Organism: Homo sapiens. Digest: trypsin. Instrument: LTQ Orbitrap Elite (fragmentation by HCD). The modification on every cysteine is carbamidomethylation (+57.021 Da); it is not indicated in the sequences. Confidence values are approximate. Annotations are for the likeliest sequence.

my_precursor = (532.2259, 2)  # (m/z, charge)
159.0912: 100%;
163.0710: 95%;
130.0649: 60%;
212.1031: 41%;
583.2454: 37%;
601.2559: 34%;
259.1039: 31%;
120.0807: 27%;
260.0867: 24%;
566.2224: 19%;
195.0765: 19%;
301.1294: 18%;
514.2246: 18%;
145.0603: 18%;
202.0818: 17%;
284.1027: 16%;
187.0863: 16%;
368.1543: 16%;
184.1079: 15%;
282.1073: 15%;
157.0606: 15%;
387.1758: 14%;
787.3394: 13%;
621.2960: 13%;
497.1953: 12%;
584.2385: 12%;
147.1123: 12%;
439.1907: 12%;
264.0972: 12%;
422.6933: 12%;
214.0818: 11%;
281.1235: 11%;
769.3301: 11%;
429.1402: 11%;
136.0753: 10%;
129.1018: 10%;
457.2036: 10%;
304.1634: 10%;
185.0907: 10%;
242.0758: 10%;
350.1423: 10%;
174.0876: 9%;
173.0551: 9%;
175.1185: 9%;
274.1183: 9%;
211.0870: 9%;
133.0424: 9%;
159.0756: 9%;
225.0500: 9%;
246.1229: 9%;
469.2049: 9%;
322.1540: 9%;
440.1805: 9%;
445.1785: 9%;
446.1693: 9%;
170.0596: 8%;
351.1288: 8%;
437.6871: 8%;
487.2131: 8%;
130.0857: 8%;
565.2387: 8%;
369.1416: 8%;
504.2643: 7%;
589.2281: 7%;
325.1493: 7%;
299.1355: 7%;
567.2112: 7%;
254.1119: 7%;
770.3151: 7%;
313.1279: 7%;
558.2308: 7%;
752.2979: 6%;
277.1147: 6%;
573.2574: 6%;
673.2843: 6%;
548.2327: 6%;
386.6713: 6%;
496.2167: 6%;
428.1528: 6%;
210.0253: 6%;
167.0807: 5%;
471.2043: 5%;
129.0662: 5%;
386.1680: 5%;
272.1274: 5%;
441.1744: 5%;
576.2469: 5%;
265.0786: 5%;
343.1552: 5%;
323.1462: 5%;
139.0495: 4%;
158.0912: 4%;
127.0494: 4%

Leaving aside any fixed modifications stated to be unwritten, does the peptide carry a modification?
No, nothing to report.

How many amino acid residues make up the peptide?
A total of 11 residues.

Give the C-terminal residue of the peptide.
Residue: glycine (G).

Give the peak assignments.
159.0912 = imm. W | 163.0710 = y2 | 212.1031 = b2 | 583.2454 = b7-H2O | 601.2559 = b7 | 259.1039 = y3-H2O | 260.0867 = y3-NH3 | 195.0765 = b2-NH3 | 301.1294 = WN internal | 514.2246 = b6 | 145.0603 = y2-H2O | 202.0818 = NS internal | 368.1543 = b4-H2O | 184.1079 = a2 | 282.1073 = b3-NH3 | 787.3394 = b8 | 497.1953 = b6-NH3 | 584.2385 = b7-NH3 | 439.1907 = b5-H2O | 281.1235 = b3-H2O | 769.3301 = b8-H2O | 457.2036 = b5 | 185.0907 = PS internal | 174.0876 = NS-CO internal | 274.1183 = SW internal | 159.0756 = SA internal | 246.1229 = SW-CO internal | 440.1805 = b5-NH3 | 445.1785 = y4-H2O | 446.1693 = y4-NH3 | 487.2131 = PSSAGS internal | 369.1416 = b4-NH3 | 299.1355 = b3 | 770.3151 = b8-NH3 | 277.1147 = y3 | 496.2167 = b6-H2O | 167.0807 = PS-H2O internal | 129.0662 = AG internal | 386.1680 = b4

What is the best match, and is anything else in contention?
NPSSAGSWNSG
How sure: 99%